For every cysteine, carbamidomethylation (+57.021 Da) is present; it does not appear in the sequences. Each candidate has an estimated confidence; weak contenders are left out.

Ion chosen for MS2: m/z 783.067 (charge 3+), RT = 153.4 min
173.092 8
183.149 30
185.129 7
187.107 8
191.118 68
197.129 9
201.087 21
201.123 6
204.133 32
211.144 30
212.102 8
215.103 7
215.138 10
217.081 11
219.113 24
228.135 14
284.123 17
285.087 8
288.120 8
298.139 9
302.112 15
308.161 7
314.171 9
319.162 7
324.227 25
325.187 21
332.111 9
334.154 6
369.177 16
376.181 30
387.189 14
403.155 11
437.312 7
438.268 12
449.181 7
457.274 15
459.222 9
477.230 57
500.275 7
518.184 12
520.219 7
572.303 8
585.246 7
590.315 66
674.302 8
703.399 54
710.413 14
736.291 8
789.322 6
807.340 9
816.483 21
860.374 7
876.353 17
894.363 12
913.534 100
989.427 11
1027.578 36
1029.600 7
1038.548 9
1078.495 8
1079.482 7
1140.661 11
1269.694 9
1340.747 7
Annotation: 204.13: y_2 +GK; 319.16: y_3 +D; 376.18: y_4 +G; 477.23: y_5 +T; 590.32: y_6 +L; 703.40: y_7 +I; 816.48: y_8 +L; 913.53: y_9 +P; 457.27: y_9(2+); 1027.58: y_10 +N; 1140.66: y_11 +I; 1269.69: y_12 +E; 1340.75: y_13 +A; 219.11: b_2 +AF; 520.22: b_4 +WD; 736.29: b_6 +TD; 894.36: b_8 +AS; 187.11: y_2-NH3; 459.22: y_5-H2O; 572.30: y_6-H2O; 789.32: b_7-H2O; 876.35: b_8-H2O; 989.43: b_9-H2O; 191.12: a_2; 173.09: int AE-CO; 183.15: int PL-CO; 185.13: int LA; 197.13: int LT-H2O; 201.09: int AE; 201.12: int SL; 211.14: int PL; 212.10: int NP; 215.14: int LT; 217.08: int DT; 228.14: int IN; 288.12: int TDA; 302.11: int WD; 314.17: int LAE; 324.23: int PLI; 325.19: int INP; 332.11: int DTD; 334.15: int FW; 387.19: int DASL; 437.31: int PLIL; 438.27: int INPL; 449.18: int FWD; 518.18: int WDTD
Candidate: AFWDTDASLAEINPLILTGDGK
Confidence in the match: 99%
Next best: none
Modified residues: none
Formula: C106H163N25O35
Calculated mass: 2346.1743 Da
Protein: Succinate--CoA ligase [ADP-forming] subunit beta (sucC, Q1LR71)
Protein positions: 187-208
Organism: Cupriavidus metallidurans
Measured neutral mass: 2346.179 Da

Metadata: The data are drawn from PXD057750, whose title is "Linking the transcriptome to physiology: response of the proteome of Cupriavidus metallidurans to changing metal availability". This one is from Cupriavidus metallidurans CH34. Experimental condition: medium: Tris-buffered mineral salt medium with sodium gluconate. The protease here was trypsin. The measurements used Orbitrap Exploris 480 as the mass spectrometer and HCD for fragmentation.